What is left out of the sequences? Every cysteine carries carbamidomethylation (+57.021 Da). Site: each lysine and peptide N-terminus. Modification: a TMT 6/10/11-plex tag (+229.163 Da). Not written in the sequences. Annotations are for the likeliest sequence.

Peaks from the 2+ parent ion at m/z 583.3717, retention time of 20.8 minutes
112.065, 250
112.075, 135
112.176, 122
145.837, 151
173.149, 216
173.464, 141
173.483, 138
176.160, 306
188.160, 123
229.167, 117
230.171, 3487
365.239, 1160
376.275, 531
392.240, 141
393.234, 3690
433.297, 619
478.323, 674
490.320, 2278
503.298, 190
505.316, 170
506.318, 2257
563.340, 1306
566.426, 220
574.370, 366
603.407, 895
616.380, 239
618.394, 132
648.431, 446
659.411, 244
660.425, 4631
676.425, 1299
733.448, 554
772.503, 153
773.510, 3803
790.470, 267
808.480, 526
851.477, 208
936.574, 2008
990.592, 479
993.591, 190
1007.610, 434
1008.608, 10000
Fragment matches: 376.275 -> y1, 433.297 -> y2, 490.320 -> y3, 603.407 -> y4, 660.425 -> y5, 773.510 -> y6, 393.234 -> b1, 506.318 -> b2, 563.340 -> b3, 676.425 -> b4, 733.448 -> b5, 790.470 -> b6, 365.239 -> a1, 478.323 -> a2, 648.431 -> a4, 574.370 -> precursor-H2O 2+, 230.171 -> tag ion
Sequences that fit:
* YIGLGGK - 99%
PTMs: only the fixed ones | Formula: C49[13C]8H94N10[15N]2O13 | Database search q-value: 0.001 | Organism: Chlamydomonas reinhardtii | Neutral mass: 1164.729 Da | Stretches of unproven order: none

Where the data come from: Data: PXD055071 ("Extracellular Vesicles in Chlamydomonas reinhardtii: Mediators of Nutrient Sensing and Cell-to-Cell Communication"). The sample was taken from Chlamydomonas reinhardtii. The peptides result from digestion with trypsin. Acquisition details: instrument Orbitrap Fusion, fragmentation HCD.